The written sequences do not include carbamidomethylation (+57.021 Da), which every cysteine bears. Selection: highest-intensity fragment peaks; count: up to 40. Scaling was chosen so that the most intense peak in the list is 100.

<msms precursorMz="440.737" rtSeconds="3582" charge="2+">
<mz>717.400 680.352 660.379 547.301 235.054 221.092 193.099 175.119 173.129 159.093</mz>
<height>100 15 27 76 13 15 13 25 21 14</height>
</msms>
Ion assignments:
175.119 → y1
193.099 → a2
221.092 → b2
660.379 → y5
717.400 → y6
First choice: YGPFQIR
Probability: 0.95
Modifications: none
Formula: C42H61N11O10
Calculated mass: 879.4603 Da
From protein: Tyrosine-protein phosphatase non-receptor type 7 (PTPN7, P35236)
Position in protein: 215-221
Order not fixed by the main ion series: P3-I6

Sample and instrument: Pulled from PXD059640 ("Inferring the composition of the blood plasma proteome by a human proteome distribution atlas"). Biological source: Homo sapiens. Enzyme used for proteolysis: trypsin. Peptides were fragmented with HCD and the spectra were recorded on Q Exactive.